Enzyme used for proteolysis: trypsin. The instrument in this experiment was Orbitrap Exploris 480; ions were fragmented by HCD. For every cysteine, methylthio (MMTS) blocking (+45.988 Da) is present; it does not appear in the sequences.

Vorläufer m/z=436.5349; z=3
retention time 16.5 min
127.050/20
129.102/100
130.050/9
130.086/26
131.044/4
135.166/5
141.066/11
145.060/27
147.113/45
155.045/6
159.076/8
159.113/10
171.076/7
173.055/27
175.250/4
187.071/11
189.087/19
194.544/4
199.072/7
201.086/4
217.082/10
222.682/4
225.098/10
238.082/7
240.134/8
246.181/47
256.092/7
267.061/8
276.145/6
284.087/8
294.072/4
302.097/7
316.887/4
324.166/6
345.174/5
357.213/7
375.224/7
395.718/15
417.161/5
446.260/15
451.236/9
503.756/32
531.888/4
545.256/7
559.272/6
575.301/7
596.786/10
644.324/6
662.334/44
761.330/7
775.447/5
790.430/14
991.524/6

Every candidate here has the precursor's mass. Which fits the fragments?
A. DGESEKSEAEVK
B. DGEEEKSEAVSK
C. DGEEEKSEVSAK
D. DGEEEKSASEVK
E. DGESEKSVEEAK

A; DGESEKSEAEVK.

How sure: 0.99
Ion assignments: 147.113 is y1 +K, 246.181 is y2 +V, 375.224 is y3 +E, 446.260 is y4 +A, 575.301 is y5 +E, 662.334 is y6 +S, 790.430 is y7 +K, 395.718 is y7++, 503.756 is y9++ +SE, 596.786 is y11++ +GE, 173.055 is b2 +DG, 302.097 is b3 +E, 129.102 is y1-H2O, 130.086 is y1-NH3, 357.213 is y3-H2O, 644.324 is y6-H2O, 451.236 is y8-H2O++, 559.272 is y10-H2O++, 155.045 is b2-H2O, 284.087 is b3-H2O, 145.060 is a2, 159.076 is internal GE-CO, 187.071 is internal GE, 189.087 is internal ES-CO, 199.072 is internal ES-H2O, 201.086 is internal EA, 217.082 is internal ES, 345.174 is internal SEK, 417.161 is internal SEAE